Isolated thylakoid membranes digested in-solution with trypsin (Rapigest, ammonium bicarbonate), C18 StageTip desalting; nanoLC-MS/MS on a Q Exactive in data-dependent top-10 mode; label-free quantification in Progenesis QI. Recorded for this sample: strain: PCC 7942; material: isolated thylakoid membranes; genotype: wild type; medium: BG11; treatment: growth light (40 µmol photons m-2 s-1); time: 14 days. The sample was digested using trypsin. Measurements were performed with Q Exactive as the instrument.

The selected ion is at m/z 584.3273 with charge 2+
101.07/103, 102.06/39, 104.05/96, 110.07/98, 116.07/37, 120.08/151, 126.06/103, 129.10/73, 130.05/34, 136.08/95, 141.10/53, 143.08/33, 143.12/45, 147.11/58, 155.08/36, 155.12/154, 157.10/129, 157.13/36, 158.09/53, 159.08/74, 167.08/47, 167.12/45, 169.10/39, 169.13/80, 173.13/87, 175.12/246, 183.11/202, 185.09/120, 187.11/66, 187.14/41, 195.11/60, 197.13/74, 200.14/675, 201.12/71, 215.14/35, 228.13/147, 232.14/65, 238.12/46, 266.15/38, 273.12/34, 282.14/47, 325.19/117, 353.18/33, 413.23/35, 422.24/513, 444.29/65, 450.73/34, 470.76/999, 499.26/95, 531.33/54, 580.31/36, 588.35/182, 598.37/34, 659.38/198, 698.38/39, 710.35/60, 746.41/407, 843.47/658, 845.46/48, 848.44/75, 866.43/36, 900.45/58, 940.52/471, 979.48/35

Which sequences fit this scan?
- NLPPSAGGLVSR (99%)

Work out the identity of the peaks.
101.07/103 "unassigned", 102.06/39 "unassigned", 104.05/96 "unassigned", 110.07/98 "unassigned", 116.07/37 "unassigned", 120.08/151 "unassigned", 126.06/103 "unassigned", 129.10/73 "unassigned", 130.05/34 "unassigned", 136.08/95 "unassigned", 141.10/53 "unassigned", 143.08/33 "unassigned", 143.12/45 "unassigned", 147.11/58 "unassigned", 155.08/36 "unassigned", 155.12/154 "unassigned", 157.10/129 "internal PS-CO", 157.13/36 "unassigned", 158.09/53 "y1-NH3", 159.08/74 "internal SA", 167.08/47 "internal PS-H2O", 167.12/45 "internal PP-CO", 169.10/39 "internal VS-H2O", 169.13/80 "unassigned", 173.13/87 "unassigned", 175.12/246 "y1", 183.11/202 "unassigned", 185.09/120 "internal PS", 187.11/66 "internal VS", 187.14/41 "unassigned", 195.11/60 "internal PP", 197.13/74 "unassigned", 200.14/675 "a2", 201.12/71 "unassigned", 215.14/35 "unassigned", 228.13/147 "b2", 232.14/65 "unassigned", 238.12/46 "unassigned", 266.15/38 "unassigned", 273.12/34 "internal SAGG", 282.14/47 "internal PPS", 325.19/117 "b3", 353.18/33 "internal PPSA", 413.23/35 "y9-H2O^2", 422.24/513 "b4", 444.29/65 "unassigned", 450.73/34 "unassigned", 470.76/999 "y10^2", 499.26/95 "unassigned", 531.33/54 "y5", 580.31/36 "b6", 588.35/182 "y6", 598.37/34 "unassigned", 659.38/198 "y7", 698.38/39 "unassigned", 710.35/60 "unassigned", 746.41/407 "y8", 843.47/658 "y9", 845.46/48 "unassigned", 848.44/75 "unassigned", 866.43/36 "unassigned", 900.45/58 "unassigned", 940.52/471 "y10", 979.48/35 "unassigned"

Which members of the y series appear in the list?
y1, y5, y6, y7, y8, y9 and y10.